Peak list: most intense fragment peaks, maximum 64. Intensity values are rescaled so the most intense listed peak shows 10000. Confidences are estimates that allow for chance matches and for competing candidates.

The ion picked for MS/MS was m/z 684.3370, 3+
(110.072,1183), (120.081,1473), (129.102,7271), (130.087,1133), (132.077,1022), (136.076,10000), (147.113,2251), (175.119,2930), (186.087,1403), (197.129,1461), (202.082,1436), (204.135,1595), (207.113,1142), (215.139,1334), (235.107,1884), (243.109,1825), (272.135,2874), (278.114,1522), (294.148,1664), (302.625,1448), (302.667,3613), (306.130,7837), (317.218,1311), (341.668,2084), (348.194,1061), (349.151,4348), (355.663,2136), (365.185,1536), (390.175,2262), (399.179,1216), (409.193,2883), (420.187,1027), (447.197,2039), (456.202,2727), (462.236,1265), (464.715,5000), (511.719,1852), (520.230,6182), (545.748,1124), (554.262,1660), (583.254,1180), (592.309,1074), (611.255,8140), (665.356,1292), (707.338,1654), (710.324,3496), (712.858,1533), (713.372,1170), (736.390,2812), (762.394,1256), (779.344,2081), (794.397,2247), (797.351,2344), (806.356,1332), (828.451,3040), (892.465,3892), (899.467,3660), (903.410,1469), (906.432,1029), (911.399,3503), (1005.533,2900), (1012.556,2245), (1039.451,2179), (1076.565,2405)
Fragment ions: imm. H at 110.072 | y1-H2O at 129.102 | y1-NH3 at 130.087 | imm. Y at 136.076 | y1 at 147.113 | int. AN at 186.087 | int. SN at 202.082 | y2 at 204.135 | int. YA-CO at 207.113 | int. YA at 235.107 | int. NQ at 243.109 | b2 at 272.135 | int. NY at 278.114 | b5^2 at 306.130 | y3 at 317.218 | int. YAN at 349.151 | b6^2 at 355.663 | b7-H2O^2 at 390.175 | b7^2 at 399.179 | b3 at 409.193 | int. ANYA at 420.187 | b8-H2O^2 at 447.197 | b8^2 at 456.202 | int. LYAN at 462.236 | b9-NH3^2 at 511.719 | b9^2 at 520.230 | a5 at 583.254 | b5 at 611.255 | y6 at 665.356 | b6 at 710.324 | y7 at 736.390 | b7-H2O at 779.344 | b7 at 797.351 | y8 at 899.467 | b8 at 911.399 | y9 at 1012.556 | b9 at 1039.451
Proposed peptide: RDHSDVSNQLYANYAIGK
Confidence: 99%
PTMs: none; Monoisotopic mass: 2049.9868 Da; Precursor error: +1.1 ppm; Share of listed intensity explained: 67%; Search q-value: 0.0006; Precursor neutral mass: 2049.989 Da; Residues whose order the peaks leave open: R1-D2, S4-D5, N13-A15

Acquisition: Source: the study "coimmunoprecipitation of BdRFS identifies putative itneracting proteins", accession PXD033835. Sample origin: Brachypodium distachyon. The enzyme used for digestion was trypsin. Instrument: Q Exactive HF (fragmentation by HCD).